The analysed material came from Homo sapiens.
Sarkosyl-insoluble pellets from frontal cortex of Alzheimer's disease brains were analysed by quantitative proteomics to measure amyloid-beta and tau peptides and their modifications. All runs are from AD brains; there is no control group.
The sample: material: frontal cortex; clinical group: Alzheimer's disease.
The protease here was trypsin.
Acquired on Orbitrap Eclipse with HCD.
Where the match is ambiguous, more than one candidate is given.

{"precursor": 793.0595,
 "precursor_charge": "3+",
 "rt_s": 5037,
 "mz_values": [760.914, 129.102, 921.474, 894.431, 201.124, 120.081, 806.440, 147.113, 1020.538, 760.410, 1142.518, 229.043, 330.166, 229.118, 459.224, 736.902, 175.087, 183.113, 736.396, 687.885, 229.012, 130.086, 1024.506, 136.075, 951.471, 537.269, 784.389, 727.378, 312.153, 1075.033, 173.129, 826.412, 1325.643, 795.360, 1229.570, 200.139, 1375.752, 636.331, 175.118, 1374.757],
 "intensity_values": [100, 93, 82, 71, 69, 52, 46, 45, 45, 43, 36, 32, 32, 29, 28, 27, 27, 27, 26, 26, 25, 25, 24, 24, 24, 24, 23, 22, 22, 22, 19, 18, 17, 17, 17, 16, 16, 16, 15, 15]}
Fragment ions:
120.081: immonium F
129.102: y(1)-H2O
130.086: y(1)-NH3
147.113: y(1)
201.124: a(2)
229.118: b(2)
312.153: b(3)-H2O
330.166: b(3)
459.224: b(4)-H2O
537.269: y(4)
636.331: y(5)
727.378: b(6)
806.440: y(7)
894.431: y(16)(2+)
921.474: y(8)
1020.538: y(9)
1024.506: y(18)(2+)
1075.033: y(19)(2+)
1142.518: b(10)
Likeliest peptide: DLTFLHEGNDSKVDGLVNFEK (confidence 99%)
Elemental formula: C105H161N27O36
Monoisotopic mass: 2376.1598 Da
Precursor mass error: -1.3 ppm
Explained intensity: 59%
Cleavages seen: 11 of 20
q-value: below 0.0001
From protein: Rap guanine nucleotide exchange factor 2 (RAPGEF2, Q9Y4G8)
Organism: Homo sapiens